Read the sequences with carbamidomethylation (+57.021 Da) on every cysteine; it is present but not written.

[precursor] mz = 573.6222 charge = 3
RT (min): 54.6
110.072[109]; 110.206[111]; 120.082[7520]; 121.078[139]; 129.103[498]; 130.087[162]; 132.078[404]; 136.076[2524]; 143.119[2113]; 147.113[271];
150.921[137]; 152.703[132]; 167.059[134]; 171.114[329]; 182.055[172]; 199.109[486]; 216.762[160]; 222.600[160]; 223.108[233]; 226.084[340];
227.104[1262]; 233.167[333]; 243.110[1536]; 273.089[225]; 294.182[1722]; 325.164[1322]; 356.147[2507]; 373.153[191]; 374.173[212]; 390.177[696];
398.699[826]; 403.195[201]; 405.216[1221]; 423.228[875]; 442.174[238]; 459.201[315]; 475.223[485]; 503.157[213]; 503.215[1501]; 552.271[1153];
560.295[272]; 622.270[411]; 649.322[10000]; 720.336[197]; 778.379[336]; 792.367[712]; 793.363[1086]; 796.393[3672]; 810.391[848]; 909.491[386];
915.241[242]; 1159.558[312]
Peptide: GINQFSYLFPEEFK [very high]
Modifications: none
Elemental formula: C83H115N17O23
Theoretical neutral mass: 1717.8352 Da
Bond coverage: 7 of 13
Protein: Cathepsin O (CTSO, P43234)
Position in protein: 68-81
Order taken from the database: G1-I2, N3-L8
Assigned peaks:
649.32	y5
120.08	immonium F
796.39	y6
136.08	immonium Y
356.15	internal-PEE
143.12	a2
294.18	y2
243.11	internal-NQ
503.22	internal-FPEE
325.16	y5^2
227.10	internal-PE
405.22	y3-18
552.27	y4
793.36	b7-17
423.23	y3
398.70	y6^2
792.37	b7-18
390.18	internal-NQF
129.10	y1-18
199.11	internal-PE-28
778.38	y6-18
171.11	b2
147.11	y1
374.17	internal-FPE
130.09	y1-17

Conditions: The sample was sourced from Homo sapiens. Tandem mass spectra were obtained by HCD.